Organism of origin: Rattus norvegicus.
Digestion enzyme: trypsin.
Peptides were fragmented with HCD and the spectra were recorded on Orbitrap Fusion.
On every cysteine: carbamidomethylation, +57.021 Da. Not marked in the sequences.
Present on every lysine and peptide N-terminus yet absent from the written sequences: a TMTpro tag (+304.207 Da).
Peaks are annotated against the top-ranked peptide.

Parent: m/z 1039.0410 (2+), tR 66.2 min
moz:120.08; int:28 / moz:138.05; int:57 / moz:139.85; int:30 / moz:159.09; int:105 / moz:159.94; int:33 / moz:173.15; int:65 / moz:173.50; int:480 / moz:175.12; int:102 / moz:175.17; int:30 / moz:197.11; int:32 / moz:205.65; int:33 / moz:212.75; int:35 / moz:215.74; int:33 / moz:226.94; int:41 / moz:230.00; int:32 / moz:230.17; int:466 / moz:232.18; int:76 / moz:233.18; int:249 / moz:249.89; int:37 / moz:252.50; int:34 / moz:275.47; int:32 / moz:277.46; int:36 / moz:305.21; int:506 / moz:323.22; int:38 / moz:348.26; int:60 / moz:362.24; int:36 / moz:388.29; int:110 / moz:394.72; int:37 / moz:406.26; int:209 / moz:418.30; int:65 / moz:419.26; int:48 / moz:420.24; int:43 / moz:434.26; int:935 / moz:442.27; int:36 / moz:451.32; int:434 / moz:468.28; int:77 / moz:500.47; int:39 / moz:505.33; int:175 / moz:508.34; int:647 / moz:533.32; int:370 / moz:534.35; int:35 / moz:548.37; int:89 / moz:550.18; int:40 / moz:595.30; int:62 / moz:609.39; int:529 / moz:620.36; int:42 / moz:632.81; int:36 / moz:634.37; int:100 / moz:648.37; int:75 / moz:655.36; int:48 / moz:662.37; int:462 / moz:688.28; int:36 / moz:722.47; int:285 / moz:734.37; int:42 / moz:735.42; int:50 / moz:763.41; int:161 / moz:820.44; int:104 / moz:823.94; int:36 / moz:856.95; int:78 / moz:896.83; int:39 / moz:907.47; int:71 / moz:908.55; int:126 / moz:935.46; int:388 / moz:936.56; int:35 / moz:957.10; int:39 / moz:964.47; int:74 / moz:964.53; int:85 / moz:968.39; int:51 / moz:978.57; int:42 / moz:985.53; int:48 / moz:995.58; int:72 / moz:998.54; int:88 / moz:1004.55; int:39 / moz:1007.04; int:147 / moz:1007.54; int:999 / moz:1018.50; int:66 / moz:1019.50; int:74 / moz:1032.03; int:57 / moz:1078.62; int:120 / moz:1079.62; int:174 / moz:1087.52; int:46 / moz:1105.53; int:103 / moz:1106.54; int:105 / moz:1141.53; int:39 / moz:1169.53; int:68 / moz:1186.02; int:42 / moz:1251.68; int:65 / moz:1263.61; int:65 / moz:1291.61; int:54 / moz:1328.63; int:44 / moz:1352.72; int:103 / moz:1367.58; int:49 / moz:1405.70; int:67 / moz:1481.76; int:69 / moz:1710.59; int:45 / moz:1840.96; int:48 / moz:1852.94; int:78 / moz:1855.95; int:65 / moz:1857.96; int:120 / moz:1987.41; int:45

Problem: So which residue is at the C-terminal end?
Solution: Lysine, written K.

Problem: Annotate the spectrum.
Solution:
* 159.09 = Imm-W
* 305.21 = cleaved tag
* 406.26 = a1
* 434.26 = b1
* 451.32 = y1
* 505.33 = a2
* 508.34 = y2
* 533.32 = b2
* 609.39 = y3
* 634.37 = a3
* 662.37 = b3
* 722.47 = y4
* 735.42 = a4
* 763.41 = b4
* 820.44 = b5
* 907.47 = a6
* 908.55 = y5
* 935.46 = b6
* 995.58 = y6
* 1007.04 = parent-CH4SO(2+)
* 1018.50 = b7-CH4SO
* 1019.50 = b7-CH4SO isotope
* 1078.62 = y7-CH4SO
* 1105.53 = b8-CH4SO
* 1106.54 = b8-CH4SO isotope
* 1141.53 = a8
* 1169.53 = b8
* 1291.61 = b9-CH4SO

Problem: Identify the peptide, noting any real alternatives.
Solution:
  EVETGDM[Oxidation]SWLTGK (99%)

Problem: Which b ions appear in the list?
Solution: b1, b2, b3, b4, b5, b6 and b8.

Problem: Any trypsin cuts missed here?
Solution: Zero.

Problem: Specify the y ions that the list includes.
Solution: y1, y2, y3, y4, y5 and y6.